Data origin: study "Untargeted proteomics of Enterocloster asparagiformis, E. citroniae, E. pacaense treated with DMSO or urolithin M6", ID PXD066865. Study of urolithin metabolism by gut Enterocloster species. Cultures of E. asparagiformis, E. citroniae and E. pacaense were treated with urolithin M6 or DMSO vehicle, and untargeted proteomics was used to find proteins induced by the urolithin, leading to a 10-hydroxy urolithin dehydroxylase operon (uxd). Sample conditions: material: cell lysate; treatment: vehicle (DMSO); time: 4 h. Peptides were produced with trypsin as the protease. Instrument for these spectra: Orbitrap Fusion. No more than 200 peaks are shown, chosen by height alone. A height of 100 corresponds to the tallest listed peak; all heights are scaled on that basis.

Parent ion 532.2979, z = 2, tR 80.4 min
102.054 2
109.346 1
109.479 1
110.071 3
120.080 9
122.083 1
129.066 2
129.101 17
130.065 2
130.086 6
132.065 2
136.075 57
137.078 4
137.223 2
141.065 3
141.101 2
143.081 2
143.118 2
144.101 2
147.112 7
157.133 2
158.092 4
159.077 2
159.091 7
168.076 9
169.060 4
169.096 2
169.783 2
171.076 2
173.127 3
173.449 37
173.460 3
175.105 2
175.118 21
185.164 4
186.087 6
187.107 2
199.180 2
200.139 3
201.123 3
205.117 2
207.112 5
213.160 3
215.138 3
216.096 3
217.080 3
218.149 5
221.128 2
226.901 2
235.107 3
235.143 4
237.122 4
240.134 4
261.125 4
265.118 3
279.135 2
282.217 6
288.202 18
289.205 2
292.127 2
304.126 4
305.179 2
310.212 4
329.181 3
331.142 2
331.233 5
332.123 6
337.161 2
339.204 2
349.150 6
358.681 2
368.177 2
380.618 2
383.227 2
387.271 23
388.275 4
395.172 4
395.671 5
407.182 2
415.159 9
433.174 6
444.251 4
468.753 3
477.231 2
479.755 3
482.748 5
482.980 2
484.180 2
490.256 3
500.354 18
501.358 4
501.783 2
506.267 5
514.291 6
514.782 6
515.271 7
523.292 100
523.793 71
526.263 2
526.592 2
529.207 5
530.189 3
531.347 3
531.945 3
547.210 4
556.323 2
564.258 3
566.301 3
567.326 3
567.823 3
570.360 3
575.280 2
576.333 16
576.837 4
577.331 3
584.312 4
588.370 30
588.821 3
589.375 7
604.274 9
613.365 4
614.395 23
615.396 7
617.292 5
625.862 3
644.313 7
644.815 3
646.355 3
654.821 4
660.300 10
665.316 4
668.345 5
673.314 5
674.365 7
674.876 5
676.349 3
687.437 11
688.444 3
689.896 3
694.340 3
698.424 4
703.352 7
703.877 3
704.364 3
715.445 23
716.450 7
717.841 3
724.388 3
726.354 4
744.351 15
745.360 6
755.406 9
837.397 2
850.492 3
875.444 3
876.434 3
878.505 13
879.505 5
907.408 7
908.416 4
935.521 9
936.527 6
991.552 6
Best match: QGYTNLVLR
Match probability: 99%
Elemental formula: C47H78N14O14; Monoisotopic mass: 1062.5822 Da; Intensity explained: 47%; Cleavages seen: 8 of 8; Protein match: GDP-L-fucose synthase (fcl, C0CVQ3); Position in protein: 27-35; Protein's organism: [Clostridium] asparagiforme; Observed mass: 1062.581 Da
Matched peaks: 136.075 (imm Y); 137.078 (imm Y+i); 158.092 (a2); 168.076 (b2-H2O); 169.060 (b2-NH3); 175.118 (y1); 185.164 (internal-LV-CO); 186.087 (b2); 213.160 (internal-LV); 216.096 (internal-TN); 237.122 (internal-YT-CO); 265.118 (internal-YT); 288.202 (y2); 289.205 (y2+i); 329.181 (internal-TNL); 331.142 (b3-H2O); 332.123 (b3-NH3); 349.150 (b3); 387.271 (y3); 388.275 (y3+i); 433.174 (b4-NH3); 500.354 (y4); 501.358 (y4+i); 523.292 (prec-H2O^2); 523.793 (prec-H2O^2+i); 547.210 (b5-NH3); 614.395 (y5); 615.396 (y5+i); 660.300 (b6-NH3); 698.424 (y6-NH3); 715.445 (y6); 716.450 (y6+i); 878.505 (y7); 879.505 (y7+i); 935.521 (y8); 936.527 (y8+i)
Probably co-isolated: KNHVDQEIVILTATSGDTGK, 4+, precursor 532.28. Ions: 147.112 (y1); 305.179 (y3); 477.231 (y5); 564.258 (y6); 837.397 (y9)